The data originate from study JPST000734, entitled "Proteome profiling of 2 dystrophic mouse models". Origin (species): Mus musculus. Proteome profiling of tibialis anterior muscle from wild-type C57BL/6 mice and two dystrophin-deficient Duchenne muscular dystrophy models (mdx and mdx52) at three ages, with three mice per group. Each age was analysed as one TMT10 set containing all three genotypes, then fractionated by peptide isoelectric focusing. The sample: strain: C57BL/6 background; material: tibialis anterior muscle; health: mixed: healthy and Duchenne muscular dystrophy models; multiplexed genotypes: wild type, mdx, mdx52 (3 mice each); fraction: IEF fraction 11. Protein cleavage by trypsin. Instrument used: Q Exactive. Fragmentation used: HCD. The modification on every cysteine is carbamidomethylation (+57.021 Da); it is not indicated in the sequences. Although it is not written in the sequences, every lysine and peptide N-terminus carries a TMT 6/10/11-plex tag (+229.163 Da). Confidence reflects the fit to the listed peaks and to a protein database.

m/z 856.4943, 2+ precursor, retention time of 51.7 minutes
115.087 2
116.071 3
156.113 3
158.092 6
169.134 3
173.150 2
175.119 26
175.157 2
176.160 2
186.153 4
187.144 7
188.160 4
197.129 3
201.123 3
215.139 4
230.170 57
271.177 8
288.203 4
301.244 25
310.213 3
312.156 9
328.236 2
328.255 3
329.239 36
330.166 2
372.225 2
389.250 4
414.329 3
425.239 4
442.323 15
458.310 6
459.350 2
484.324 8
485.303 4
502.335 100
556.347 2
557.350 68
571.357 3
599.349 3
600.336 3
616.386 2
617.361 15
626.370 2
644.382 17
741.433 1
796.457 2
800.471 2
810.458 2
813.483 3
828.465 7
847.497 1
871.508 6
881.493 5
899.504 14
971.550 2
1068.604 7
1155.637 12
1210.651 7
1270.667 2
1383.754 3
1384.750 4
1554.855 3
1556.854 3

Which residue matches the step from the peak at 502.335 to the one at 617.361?
The gap comes to 115.026. The residue that fits is asparagine (N) with deamidation, residue mass 115.027.

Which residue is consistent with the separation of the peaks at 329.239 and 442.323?
Gap: 113.084 | Match: leucine or isoleucine (L/I) | Residue mass: 113.084

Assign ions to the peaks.
175.12 = y1 | 288.20 = y2 | 389.25 = y3 | 502.34 = y4 | 617.36 = y5 | 813.48 = y7 | 971.55 = y9 | 1068.60 = y10 | 1155.64 = y11 | 1270.67 = y12 | 1383.75 = y13 | 329.24 = b1 | 442.32 = b2 | 557.35 = b3 | 644.38 = b4 | 741.43 = b5 | 828.47 = b6 | 899.50 = b7 | 1210.65 = b10 | 158.09 = y1-NH3 | 271.18 = y2-NH3 | 372.23 = y3-NH3 | 484.32 = y4-H2O | 485.30 = y4-NH3 | 599.35 = y5-H2O | 600.34 = y5-NH3 | 796.46 = y7-NH3 | 626.37 = b4-H2O | 810.46 = b6-H2O | 881.49 = b7-H2O | 301.24 = a1 | 414.33 = a2 | 616.39 = a4 | 800.47 = a6 | 871.51 = a7 | 169.13 = int(PV-CO) | 187.14 = int(LT-CO) | 197.13 = int(PV) | 215.14 = int(LT) | 312.16 = int(PVN[+0.9840]) | 330.17 = int(N[+0.9840]LT) | 425.24 = int(PVN[+0.9840]L) | 230.17 = tag ion | 1384.75 = y13 isotope

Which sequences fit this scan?
VLDSPSAPVN[+0.9840]LTIR
ID confidence: 99%
Also possible: none close

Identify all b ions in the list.
b1, b2, b3, b4, b5, b6, b7 and b10.